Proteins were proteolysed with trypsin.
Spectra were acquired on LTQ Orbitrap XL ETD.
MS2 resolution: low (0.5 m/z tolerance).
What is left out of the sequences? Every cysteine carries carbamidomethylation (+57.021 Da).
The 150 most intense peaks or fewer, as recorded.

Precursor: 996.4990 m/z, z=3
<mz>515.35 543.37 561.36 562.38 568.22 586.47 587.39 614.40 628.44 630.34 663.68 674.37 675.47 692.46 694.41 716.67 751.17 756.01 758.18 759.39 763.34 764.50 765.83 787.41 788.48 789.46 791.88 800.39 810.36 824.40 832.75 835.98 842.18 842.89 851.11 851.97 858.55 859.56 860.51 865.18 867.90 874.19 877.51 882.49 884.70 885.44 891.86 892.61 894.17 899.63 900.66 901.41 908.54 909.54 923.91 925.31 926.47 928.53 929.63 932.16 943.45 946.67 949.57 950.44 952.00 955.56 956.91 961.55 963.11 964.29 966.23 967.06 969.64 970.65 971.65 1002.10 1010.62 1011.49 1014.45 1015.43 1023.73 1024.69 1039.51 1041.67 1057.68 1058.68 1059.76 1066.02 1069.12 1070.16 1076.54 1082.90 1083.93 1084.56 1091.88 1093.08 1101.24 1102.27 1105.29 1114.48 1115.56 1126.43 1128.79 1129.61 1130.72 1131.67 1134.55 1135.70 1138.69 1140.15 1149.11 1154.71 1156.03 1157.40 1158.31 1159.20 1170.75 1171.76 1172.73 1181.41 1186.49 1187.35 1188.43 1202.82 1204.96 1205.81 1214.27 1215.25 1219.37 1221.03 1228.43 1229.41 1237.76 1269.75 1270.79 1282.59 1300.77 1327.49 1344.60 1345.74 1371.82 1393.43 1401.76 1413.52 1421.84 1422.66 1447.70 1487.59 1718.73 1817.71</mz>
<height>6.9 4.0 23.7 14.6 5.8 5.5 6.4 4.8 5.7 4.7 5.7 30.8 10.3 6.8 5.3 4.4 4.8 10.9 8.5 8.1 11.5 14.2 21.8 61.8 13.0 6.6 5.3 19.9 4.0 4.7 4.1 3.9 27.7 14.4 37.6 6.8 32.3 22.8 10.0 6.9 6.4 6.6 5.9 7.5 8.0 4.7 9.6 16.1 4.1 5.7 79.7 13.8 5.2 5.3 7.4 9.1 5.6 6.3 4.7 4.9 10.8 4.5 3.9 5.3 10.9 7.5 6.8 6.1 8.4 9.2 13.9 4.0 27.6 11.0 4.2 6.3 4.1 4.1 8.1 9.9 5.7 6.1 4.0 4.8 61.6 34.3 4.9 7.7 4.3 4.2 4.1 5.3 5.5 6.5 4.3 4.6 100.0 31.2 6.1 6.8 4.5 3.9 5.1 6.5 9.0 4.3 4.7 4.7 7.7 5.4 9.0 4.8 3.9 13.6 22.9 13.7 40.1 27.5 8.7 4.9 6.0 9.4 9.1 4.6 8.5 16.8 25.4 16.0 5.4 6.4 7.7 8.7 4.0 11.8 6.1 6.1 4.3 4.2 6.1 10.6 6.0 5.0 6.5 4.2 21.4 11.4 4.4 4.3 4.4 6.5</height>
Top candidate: EVASQANDQAGDGTTTATVLAQAIIS[Formyl]EGLK, 0.35
Peak assignments:
1101.24 b23(2+)
900.66 b19-18(2+)
787.41 y7
1057.68 y10
1170.75 y11
851.11 b18-18(2+)
1058.68 y10 13C
858.55 y8
674.37 y6
969.64 y9-17
1171.76 y11 13C
1214.27 b25(2+)
561.36 y5
859.56 y8 13C
800.39 b17-18(2+)
892.61 y18-18(2+)
966.23 b20(2+)
788.48 y7 13C
1269.75 y12
970.65 y9-17 13C
943.45 b9
675.47 y6 13C
1014.45 b10
515.35 b5
1344.60 b14
1270.79 y12 13C
1186.49 b12
1718.73 b18
543.37 y5-18